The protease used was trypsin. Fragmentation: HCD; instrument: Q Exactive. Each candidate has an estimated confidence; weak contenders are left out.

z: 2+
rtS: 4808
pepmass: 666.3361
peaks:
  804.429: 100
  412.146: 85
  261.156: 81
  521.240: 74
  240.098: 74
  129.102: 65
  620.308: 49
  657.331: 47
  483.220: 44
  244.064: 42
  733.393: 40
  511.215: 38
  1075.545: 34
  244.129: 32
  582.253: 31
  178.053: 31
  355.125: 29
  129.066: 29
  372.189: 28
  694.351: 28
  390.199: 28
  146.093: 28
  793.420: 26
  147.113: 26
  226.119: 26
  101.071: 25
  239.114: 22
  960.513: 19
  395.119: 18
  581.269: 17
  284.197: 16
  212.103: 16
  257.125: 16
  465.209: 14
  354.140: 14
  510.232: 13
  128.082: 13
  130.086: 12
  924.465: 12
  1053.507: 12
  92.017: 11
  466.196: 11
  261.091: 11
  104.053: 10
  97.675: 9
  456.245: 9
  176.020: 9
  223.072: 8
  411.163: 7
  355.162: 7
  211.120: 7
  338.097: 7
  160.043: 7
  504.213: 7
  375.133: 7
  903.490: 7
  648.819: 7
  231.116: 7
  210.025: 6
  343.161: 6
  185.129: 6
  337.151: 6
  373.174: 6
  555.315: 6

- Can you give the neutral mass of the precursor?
  With 1.00728 as the proton mass, (m/z − 1.00728) × 2 = 1330.658 Da.

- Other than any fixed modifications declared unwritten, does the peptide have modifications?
  The answer is no.

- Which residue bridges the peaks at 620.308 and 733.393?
  Delta = 113.085; match: leucine or isoleucine (L/I) (residue mass 113.084).

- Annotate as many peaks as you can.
  147.113 [y1 +K] | 261.156 [y2 +N] | 390.199 [y3 +E] | 521.240 [y4 +M] | 620.308 [y5 +V] | 733.393 [y6 +L] | 804.429 [y7 +A] | 903.490 [y8 +V] | 960.513 [y9 +G] | 1075.545 [y10 +D] | 257.125 [b2 +QQ] | 129.102 [y1-H2O] | 130.086 [y1-NH3] | 244.129 [y2-NH3] | 372.189 [y3-H2O] | 373.174 [y3-NH3] | 504.213 [y4-NH3] | 239.114 [b2-H2O] | 240.098 [b2-NH3] | 354.140 [b3-H2O] | 355.125 [b3-NH3] | 411.163 [b4-H2O] | 412.146 [b4-NH3] | 510.232 [b5-H2O] | 511.215 [b5-NH3] | 581.269 [b6-H2O] | 582.253 [b6-NH3] | 694.351 [b7-H2O] | 793.420 [b8-H2O] | 924.465 [b9-H2O] | 1053.507 [b10-H2O] | 101.071 [a1] | 657.331 [prec-H2O^2] | 185.129 [AL internal] | 231.116 [VM internal] | 261.091 [ME internal] | 284.197 [VAL internal] | 343.161 [DGVA internal] | 375.133 [MEN internal] | 104.053 [M immonium]

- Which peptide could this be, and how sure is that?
  QQDGVALVMENK
Confidence in the match: almost certain

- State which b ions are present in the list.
  b2.

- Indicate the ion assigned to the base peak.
  m/z 804.429 = y7; the last 7 residues (ALVMENK), charge 1+.

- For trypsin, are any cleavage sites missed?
  Missed sites: 0.